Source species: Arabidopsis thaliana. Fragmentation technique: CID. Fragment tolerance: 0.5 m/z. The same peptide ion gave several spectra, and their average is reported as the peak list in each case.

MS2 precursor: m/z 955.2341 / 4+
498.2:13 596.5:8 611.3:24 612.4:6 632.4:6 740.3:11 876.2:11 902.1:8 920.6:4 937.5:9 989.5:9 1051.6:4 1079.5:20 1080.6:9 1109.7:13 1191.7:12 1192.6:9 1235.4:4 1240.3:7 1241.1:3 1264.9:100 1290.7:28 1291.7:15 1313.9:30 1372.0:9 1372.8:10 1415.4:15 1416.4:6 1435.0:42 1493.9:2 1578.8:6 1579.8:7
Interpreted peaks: 498.2 (y3 +C(cam)YR) | 611.3 (y4 +L) | 740.3 (y5 +E) | 1079.5 (y8 +EPL) | 1192.6 (y9 +L) | 1264.9 (y21++) | 1372.0 (y23++ +DV) | 1415.4 (y24++ +S) | 989.5 (b7) | 1191.7 (b9 +SD) | 596.5 (b9++) | 1290.7 (b10 +V) | 1240.3 (b21++) | 1435.0 (b24++ +FLE) | 1109.7 (b19-H2O++) | 1313.9 (b22++ or y22++) | 612.4 (y4 isotope) | 1080.6 (y8 isotope) | 1291.7 (b10 isotope)
Peptide: (itraq8)-QLLSSGVSDVPEDAVFTSVDQFLEPLELC(cam)YR [0.90]
PTMs: an iTRAQ 8-plex tag on the N-terminus and carbamidomethylation on C29
Elemental formula: C163[13C]7H265N40[15N]O56S
Theoretical neutral mass: 3816.9075 Da
Bonds covered: 11 of 30
Order not shown by the fragments: Q1-V7, P11-Q21, P25-L26, C29-R31